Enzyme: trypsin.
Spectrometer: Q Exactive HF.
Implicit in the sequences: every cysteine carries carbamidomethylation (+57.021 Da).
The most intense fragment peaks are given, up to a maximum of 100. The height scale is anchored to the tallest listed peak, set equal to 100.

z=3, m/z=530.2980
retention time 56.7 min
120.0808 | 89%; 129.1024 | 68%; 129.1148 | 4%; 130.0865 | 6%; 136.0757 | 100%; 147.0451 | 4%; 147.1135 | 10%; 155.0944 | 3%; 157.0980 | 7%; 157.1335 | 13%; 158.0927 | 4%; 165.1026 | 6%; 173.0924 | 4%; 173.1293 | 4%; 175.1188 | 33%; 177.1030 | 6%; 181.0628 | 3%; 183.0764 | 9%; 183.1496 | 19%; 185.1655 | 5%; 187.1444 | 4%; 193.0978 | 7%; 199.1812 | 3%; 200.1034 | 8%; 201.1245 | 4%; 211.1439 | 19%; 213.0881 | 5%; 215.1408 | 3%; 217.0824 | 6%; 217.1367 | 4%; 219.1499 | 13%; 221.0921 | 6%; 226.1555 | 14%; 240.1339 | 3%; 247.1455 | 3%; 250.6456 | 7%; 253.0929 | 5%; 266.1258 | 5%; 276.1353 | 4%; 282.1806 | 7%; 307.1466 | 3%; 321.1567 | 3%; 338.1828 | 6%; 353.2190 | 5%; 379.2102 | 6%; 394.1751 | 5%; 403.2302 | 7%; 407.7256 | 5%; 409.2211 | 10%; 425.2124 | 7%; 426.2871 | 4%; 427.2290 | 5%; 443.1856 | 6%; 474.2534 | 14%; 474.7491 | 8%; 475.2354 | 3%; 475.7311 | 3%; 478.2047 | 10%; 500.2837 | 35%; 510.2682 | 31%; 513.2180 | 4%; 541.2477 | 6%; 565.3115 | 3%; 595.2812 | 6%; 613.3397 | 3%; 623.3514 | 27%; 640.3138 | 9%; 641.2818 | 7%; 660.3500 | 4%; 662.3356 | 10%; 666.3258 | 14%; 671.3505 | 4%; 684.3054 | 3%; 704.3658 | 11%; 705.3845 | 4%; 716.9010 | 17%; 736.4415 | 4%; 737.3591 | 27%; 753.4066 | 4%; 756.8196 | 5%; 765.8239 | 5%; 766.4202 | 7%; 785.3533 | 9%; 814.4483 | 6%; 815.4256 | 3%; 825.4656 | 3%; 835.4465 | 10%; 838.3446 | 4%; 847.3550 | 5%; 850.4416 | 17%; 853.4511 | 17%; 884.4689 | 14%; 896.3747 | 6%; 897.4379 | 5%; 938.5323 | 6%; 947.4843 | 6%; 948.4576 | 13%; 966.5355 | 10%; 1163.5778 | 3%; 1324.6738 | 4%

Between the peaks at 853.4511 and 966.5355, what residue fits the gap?
The match is leucine or isoleucine (L/I): gap 113.0844, residue mass 113.0841.

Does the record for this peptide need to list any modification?
No, none.

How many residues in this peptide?
Peptide length = 14 residues.

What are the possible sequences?
1) GVLRPQDSIITAYR, 99%

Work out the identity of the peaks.
- a2, 129.1024
- imm. R, 129.1148
- imm. Y, 136.0757
- b2, 157.0980
- y1-NH3, 158.0927
- y1, 175.1188
- y2-NH3, 321.1567
- y2, 338.1828
- y7-H2O^2, 403.2302
- y3, 409.2211
- b4, 426.2871
- b8^2, 427.2290
- y4, 510.2682
- y5, 623.3514
- y11^2, 660.3500
- y12^2, 716.9010
- y6, 736.4415
- b7, 766.4202
- b8-H2O, 835.4465
- b8, 853.4511
- b9, 966.5355